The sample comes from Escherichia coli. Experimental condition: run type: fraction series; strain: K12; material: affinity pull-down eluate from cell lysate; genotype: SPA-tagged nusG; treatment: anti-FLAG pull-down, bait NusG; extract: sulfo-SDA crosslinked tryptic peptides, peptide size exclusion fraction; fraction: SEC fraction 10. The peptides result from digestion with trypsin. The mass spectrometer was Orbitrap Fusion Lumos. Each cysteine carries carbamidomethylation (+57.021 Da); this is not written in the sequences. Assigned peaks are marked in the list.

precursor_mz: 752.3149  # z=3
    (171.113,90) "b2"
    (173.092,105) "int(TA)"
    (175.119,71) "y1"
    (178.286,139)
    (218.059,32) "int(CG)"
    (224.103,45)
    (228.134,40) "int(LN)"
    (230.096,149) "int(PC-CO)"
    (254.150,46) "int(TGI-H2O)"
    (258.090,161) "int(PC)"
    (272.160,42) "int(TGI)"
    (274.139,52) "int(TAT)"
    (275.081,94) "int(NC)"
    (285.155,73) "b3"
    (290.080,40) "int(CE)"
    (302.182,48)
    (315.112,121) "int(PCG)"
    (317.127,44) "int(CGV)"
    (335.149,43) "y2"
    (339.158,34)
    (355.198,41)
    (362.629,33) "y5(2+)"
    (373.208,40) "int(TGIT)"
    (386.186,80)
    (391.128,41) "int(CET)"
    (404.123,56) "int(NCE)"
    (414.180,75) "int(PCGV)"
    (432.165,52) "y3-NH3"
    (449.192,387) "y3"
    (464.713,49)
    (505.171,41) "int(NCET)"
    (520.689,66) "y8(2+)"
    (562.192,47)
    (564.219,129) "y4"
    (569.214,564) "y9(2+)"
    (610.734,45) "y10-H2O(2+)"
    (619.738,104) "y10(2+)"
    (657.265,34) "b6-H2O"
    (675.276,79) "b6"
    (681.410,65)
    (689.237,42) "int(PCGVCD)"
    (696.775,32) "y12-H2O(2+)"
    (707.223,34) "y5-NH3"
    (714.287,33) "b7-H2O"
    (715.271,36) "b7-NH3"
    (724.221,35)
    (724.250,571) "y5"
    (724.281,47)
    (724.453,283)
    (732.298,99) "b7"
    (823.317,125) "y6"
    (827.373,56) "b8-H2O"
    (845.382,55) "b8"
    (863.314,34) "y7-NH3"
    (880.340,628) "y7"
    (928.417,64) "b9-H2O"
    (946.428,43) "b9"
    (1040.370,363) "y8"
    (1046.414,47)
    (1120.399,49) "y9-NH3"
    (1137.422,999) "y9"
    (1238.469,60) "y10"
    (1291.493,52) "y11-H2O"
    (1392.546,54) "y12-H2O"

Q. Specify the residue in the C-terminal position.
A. It is arginine (R).

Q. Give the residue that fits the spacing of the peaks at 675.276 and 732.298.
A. gap=57.022; residue=glycine (G); residue mass=57.021

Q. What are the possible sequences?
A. GLNCETGITATPCGVCDNCR
Conf.: 99%

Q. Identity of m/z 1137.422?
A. Identity of m/z 1137.422: y9 - the last 9 residues (PCGVCDNCR), charge 1+.